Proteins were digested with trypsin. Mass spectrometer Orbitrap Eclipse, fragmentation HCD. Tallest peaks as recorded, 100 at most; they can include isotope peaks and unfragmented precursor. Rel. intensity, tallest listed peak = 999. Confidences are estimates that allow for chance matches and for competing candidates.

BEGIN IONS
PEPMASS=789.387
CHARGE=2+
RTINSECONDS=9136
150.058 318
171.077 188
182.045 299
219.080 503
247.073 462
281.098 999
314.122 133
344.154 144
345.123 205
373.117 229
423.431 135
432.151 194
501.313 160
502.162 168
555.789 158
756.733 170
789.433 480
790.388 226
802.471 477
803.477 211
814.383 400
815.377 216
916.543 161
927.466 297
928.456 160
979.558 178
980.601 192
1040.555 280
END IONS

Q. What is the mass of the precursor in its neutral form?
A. Taking the proton mass 1.00728 off the m/z and then multiplying by 2 gives 1576.759 Da.

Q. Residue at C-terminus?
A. M = methionine.

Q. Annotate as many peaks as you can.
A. y1 (150.058); y2 (281.098); b2 (247.073); b4 (432.151); b8 (814.383); b9 (927.466); b10 (1040.555); a2 (219.080)

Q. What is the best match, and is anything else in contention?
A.
1. DMANPTALLLSAVMM (99%)

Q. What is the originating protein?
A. Isocitrate dehydrogenase [NAD] subunit, mitochondrial (Idh3a, A0A8C2M7Q8), residues 316 to 330 (not unique: other genes encoding it, 2).

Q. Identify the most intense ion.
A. m/z 281.098 is due to y2, that is, the last 2 residues (MM), charge 1+.

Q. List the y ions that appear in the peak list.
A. y1 and y2.